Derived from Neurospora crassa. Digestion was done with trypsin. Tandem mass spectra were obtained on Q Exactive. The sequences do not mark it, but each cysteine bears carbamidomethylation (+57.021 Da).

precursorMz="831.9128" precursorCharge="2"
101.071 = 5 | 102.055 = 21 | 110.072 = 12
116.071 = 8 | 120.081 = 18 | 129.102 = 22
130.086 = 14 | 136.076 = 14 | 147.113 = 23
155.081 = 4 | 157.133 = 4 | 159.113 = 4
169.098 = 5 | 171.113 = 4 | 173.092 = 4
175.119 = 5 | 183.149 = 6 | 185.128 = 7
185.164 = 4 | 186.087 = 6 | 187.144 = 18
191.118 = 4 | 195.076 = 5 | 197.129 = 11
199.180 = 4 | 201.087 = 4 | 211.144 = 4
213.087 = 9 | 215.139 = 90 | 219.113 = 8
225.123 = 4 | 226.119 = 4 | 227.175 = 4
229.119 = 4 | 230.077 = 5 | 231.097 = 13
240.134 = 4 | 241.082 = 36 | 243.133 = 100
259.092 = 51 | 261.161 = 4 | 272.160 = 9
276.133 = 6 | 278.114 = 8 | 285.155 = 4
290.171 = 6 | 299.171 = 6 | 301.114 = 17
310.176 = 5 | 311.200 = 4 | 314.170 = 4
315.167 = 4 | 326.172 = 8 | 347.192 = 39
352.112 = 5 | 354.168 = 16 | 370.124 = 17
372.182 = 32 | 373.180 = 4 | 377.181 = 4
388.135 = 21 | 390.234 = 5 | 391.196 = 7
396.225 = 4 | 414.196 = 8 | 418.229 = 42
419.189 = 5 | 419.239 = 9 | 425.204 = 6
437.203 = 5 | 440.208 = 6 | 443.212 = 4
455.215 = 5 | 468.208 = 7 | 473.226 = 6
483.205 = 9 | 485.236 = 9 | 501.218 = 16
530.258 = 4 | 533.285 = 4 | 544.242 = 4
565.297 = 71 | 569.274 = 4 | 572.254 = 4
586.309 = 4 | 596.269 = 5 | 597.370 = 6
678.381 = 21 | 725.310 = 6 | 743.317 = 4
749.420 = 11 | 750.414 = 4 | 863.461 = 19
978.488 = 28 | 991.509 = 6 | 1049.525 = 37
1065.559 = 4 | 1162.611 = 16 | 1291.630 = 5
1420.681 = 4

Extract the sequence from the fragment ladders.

A precursor at m/z 831.9128 with charge 2+ means a neutral mass of 1661.811 Da.

The y series is read from the C-terminus and starts from water plus a proton (19.018):
y1 147.113: +128.095 = K
y2 290.171: +143.058 = E(+14.02)
y3 347.192: +57.021 = G
y4 418.229: +71.037 = A
y5 565.297: +147.068 = F
y6 678.381: +113.084 = L/I
y7 749.420: +71.039 = A
y8 863.461: +114.041 = N
y9 978.488: +115.027 = D
y10 1049.525: +71.037 = A
y11 1162.611: +113.086 = L/I
y13 1420.681: +258.070 = perhaps E + E
The last y ion falls 242.14 short of MH+, which corresponds to a gap consistent with E + L/I, or K + N

We read the b series from the N-terminus, starting from a proton (1.007):
b2 243.133: +242.126 = a gap consistent with E + L/I, or K + N
b4 501.218: +258.085 = perhaps E + E

From these steps alone: <242.126><258.085>LADNALFAGE(+14.02)K. Each L may be isoleucine.

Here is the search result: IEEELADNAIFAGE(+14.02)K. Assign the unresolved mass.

Gap 242.126 -> IE (242.127)
Gap 258.085 -> EE (258.085)
Peptide mass: 1661.815 Da (calculated).

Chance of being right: 90%
Fragment ions: 102.06 is immonium E, 120.08 is immonium F, 129.10 is y1-H2O, 130.09 is y1-NH3, 147.11 is y1, 157.13 is internal LA-CO, 173.09 is internal GE(+14.02)-CO, 185.13 is internal LA, 186.09 is internal NA, 191.12 is internal FA-CO, 201.09 is internal GE(+14.02), 215.14 is a2, 219.11 is internal FA, 225.12 is b2-H2O, 230.08 is internal DN, 231.10 is internal EE-CO, 241.08 is internal EE-H2O, 243.13 is b2, 259.09 is internal EE, 261.16 is internal IF, 272.16 is y2-H2O, 276.13 is internal FAG, 290.17 is y2, 299.17 is internal NAI, 301.11 is internal ADN, 314.17 is internal ELA, 347.19 is y3, 354.17 is b3-H2O, 370.12 is internal EEE-H2O, 388.14 is internal EEE, 414.20 is internal LADN, 418.23 is y4, 419.19 is internal FAGE(+14.02), 443.21 is internal EELA, 473.23 is a4, 483.21 is b4-H2O, 501.22 is b4, 565.30 is y5, 678.38 is y6, 749.42 is y7, 863.46 is y8, 978.49 is y9, 1049.53 is y10, 1162.61 is y11, 1420.68 is y13